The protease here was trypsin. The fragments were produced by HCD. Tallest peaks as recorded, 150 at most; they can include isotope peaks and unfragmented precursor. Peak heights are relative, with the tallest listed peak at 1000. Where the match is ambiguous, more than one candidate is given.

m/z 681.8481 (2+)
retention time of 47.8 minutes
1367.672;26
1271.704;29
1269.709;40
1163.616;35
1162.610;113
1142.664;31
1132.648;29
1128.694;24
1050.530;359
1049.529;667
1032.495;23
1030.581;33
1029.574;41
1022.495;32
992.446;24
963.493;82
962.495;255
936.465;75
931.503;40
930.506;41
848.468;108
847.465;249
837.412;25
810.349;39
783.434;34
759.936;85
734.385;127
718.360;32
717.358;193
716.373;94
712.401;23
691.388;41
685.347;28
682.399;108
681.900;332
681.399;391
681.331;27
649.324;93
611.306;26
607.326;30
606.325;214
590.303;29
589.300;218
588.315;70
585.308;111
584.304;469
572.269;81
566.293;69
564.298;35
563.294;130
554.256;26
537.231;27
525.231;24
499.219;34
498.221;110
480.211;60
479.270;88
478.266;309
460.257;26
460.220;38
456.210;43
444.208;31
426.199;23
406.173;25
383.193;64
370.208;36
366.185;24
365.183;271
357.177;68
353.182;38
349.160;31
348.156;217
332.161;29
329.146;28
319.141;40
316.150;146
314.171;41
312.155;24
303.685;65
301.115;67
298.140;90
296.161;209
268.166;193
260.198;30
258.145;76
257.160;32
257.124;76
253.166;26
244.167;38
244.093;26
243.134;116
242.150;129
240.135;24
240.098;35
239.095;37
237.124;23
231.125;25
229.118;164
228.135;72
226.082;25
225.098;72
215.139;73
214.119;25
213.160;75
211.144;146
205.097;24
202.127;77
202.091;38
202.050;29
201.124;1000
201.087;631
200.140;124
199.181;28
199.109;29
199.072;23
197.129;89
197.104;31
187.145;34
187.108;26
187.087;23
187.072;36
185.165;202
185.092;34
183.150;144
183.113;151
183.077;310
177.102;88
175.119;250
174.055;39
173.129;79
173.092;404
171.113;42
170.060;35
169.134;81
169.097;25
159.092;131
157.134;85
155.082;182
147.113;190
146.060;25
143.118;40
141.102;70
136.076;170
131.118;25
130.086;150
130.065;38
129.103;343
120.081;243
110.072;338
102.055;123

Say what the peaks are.
147.113 (y1 +K); 365.183 (y2 +W(diox)); 478.266 (y3 +L); 606.325 (y4 +Q); 734.385 (y5 +Q); 847.465 (y6 +L); 962.495 (y7 +D); 1049.529 (y8 +S); 1162.610 (y9 +I); 201.087 (b2 +EA); 314.171 (b3 +I); 129.103 (y1-18); 130.086 (y1-17); 348.156 (y2-17); 460.257 (y3-18); 588.315 (y4-18); 589.300 (y4-17); 717.358 (y5-17); 1032.495 (y8-17); 183.077 (b2-18); 296.161 (b3-18); 383.193 (b4-18); 498.221 (b5-18); 611.306 (b6-18); 102.055 (a1); 173.092 (a2); 173.129 (internal IS-28); 183.113 (internal IS-18); 201.124 (internal IS); 229.118 (internal DL); 242.150 (internal LQ); 257.124 (internal QQ); 298.140 (internal ISD-18); 316.150 (internal ISD); 332.161 (internal LW(diox)); 357.177 (internal DLQ); 370.208 (internal LQQ); 444.208 (internal SDLQ); 460.220 (internal QLW(diox)); 159.092 (immonium W); 202.091 (b2 iso1); 202.127 (internal IS iso1); 349.160 (y2-17 iso1); 366.185 (y2 iso1); 479.270 (y3 iso1); 499.219 (b5-18 iso1); 590.303 (y4-17 iso1); 607.326 (y4 iso1); 718.360 (y5-17 iso1); 848.468 (y6 iso1); 963.493 (y7 iso1); 1050.530 (y8 iso1); 1163.616 (y9 iso1)

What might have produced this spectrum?
#1 EAISDLQQLW(diox)K	90%

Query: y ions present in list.
y1, y2, y3, y4, y5, y6, y7, y8 and y9.

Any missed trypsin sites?
The peptide contains none.

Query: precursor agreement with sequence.
That is an error of -0.8 ppm, since the calculated m/z is 681.8486.